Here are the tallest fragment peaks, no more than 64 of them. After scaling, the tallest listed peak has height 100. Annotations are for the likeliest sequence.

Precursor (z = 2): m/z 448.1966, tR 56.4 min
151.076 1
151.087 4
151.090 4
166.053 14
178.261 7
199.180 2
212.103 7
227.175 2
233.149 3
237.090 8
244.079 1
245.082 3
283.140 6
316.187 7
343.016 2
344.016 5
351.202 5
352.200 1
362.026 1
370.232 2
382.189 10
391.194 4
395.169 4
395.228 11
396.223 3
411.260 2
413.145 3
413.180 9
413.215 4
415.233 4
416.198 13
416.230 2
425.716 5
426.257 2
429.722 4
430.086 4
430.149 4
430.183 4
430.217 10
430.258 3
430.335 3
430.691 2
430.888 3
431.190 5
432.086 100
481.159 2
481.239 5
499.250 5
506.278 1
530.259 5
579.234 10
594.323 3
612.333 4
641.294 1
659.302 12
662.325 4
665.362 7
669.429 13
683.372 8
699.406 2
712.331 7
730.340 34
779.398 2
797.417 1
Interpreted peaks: 166.05 is y1, 237.09 is y2, 415.23 is b4, 416.20 is precursor-CH4SO++, 481.16 is y4, 530.26 is b5, 641.29 is b6-H2O, 659.30 is b6, 712.33 is b7-H2O, 730.34 is b7
Assignment: FPGIDEAM(ox) (98%)
Formula: C39H58N8O14S | Monoisotopic mass: 894.3793 Da | Protein: ATPase GET3 (GET3, O43681) | Organism: Homo sapiens | Precursor neutral mass: 894.379 Da | Residues the ladder does not order: F1-I4

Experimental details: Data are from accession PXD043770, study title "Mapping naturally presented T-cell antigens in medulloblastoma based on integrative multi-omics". The analysed material came from Homo sapiens. Tissue lysed in CHAPS buffer; HLA-I (W6/32) and HLA-II (Tü39/L243) immunoaffinity purification, TFA elution, ultrafiltration; some ZipTip C18 desalted, others direct injection; label-free DDA on Orbitrap Fusion Lumos. Conditions of this sample: material: brain tumor tissue; clinical group: medulloblastoma; extract: HLA class I immunoprecipitation (W6/32). No protease step here; the peptides were measured undigested. Instrument and fragmentation method: Orbitrap Fusion Lumos, CID.